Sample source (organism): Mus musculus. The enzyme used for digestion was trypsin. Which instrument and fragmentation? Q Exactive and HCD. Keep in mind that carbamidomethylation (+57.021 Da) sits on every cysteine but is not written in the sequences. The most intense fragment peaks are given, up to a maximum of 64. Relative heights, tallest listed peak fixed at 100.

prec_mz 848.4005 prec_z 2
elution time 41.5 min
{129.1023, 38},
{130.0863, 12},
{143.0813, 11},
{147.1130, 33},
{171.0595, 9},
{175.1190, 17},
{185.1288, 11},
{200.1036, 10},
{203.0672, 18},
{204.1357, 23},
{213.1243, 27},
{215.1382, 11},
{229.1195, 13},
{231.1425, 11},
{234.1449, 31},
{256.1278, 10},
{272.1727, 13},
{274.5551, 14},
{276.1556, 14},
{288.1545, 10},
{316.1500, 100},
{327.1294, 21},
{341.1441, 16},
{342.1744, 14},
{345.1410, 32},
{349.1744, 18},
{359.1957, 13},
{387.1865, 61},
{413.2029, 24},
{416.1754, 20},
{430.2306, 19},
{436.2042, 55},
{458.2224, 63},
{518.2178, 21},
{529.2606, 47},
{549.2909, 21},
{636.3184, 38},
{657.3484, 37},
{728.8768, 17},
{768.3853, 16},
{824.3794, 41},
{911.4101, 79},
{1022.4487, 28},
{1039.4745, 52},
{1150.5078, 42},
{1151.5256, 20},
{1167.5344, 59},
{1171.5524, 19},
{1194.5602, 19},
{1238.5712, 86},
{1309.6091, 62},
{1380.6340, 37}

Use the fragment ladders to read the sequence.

Precursor m/z = 848.4005, charge = 2+, neutral mass = 1694.786 Da.

y ladder, read from the C-terminal end, beginning with water plus a proton (19.018):
y1 147.1130: +128.0952 = K
y2 234.1449: +87.0319 = S
y3 349.1744: +115.0295 = a gap consistent with D
y4 436.2042: +87.0298 = S
y5 549.2909: +113.0867 = L/I
y6 636.3184: +87.0275 = S
y8 824.3794: +188.0610 = possibly G + M, or S + T
y9 911.4101: +87.0307 = S
y10 1039.4745: +128.0644 = Q
y11 1167.5344: +128.0599 = Q
y12 1238.5712: +71.0368 = A
y13 1309.6091: +71.0379 = A
y14 1380.6340: +71.0249 = A
Whole peptide (MH+) minus the last y ion: 315.16 = a gap, not read here

Here is the b series, read from the N-terminus and starting from a proton (1.007):
b2 203.0672: +202.0599 = possibly A + M, or D + S
b3 316.1500: +113.0828 = L/I
b4 387.1865: +71.0365 = A
b5 458.2224: +71.0359 = A
b6 529.2606: +71.0382 = A

These steps get as far as <202.0599>LAAAQQS<188.0610>SLS<115.0295>SK, leaving the gaps open. I and L are not distinguished.

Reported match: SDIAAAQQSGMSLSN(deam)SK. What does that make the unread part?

202.0599 = SD (calculated 202.059)
188.0610 = GM (calculated 188.062)
115.0295 = N(deam) (calculated 115.027)
Peptide mass: 1694.778 Da (calculated).

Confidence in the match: very strong, 98%
Explained peaks:
147.1130,y1
234.1449,y2
349.1744,y3
436.2042,y4
549.2909,y5
636.3184,y6
824.3794,y8
911.4101,y9
1039.4745,y10
1167.5344,y11
1238.5712,y12
1309.6091,y13
1380.6340,y14
203.0672,b2
316.1500,b3
387.1865,b4
458.2224,b5
529.2606,b6
129.1023,y1-H2O
130.0863,y1-NH3
1022.4487,y10-NH3
1150.5078,y11-NH3
288.1545,a3
359.1957,a4
430.2306,a5
143.0813,int AA
185.1288,int IA
200.1036,int AQ
229.1195,int DI
342.1744,int AAAQ